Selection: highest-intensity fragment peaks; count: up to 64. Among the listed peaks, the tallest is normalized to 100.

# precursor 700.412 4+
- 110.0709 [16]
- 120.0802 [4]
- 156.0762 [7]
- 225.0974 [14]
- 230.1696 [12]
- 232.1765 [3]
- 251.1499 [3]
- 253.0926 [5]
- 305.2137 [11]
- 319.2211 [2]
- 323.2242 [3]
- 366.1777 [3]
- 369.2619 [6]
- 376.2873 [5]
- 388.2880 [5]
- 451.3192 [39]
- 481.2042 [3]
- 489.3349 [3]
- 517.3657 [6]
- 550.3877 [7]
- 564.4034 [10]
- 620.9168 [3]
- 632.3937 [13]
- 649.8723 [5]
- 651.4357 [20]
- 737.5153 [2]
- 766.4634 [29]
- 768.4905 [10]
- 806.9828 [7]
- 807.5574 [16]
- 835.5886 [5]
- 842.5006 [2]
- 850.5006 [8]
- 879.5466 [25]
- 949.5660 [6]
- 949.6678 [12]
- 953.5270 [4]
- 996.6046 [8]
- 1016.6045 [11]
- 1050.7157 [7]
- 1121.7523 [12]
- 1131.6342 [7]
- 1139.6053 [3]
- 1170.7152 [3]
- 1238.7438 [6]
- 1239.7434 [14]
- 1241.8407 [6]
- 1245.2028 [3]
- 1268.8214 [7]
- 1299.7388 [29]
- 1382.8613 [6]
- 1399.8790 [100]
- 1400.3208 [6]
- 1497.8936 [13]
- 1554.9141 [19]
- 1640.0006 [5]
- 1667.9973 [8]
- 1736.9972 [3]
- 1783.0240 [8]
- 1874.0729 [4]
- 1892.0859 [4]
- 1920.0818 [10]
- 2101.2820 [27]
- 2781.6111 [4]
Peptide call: [TMTpro]-K[TMTpro]VITAFNDGLN[Deamidated]HLDSLK[TMTpro], 99%
Chemical formula: C108[13C]21H211N25[15N]6O36 | Intensity explained: 48% | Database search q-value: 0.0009
Fragment assignments:
y1: 451.3192
y2: 564.4034
y3: 651.4357
y4: 766.4634
y5: 879.5466
y6: 1016.6045
y7: 1131.6342
b1: 737.5153
b1^2: 369.2619
b3: 949.6678
b4: 1050.7157
b5: 1121.7523
b6: 1268.8214
b7: 1382.8613
b8: 1497.8936
b9: 1554.9141
b10: 1667.9973
b11: 1783.0240
b12: 1920.0818
a10: 1640.0006
a12: 1892.0859
internal N[Deamidated]H-CO: 225.0974
internal HL: 251.1499
internal N[Deamidated]H: 253.0926
internal LN[Deamidated]H: 366.1777
internal N[Deamidated]HLD: 481.2042
immonium H: 110.0709
immonium F: 120.0802
cleaved tag: 305.2137

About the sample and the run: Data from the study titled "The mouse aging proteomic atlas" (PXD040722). Sample from Mus musculus. Conditions of this sample: strain: C57BL/6J; genotype: wild type; mixed in run: ages 6, 15, 24 and 30 months. Proteins were proteolysed with trypsin. Spectra from Orbitrap Fusion Lumos.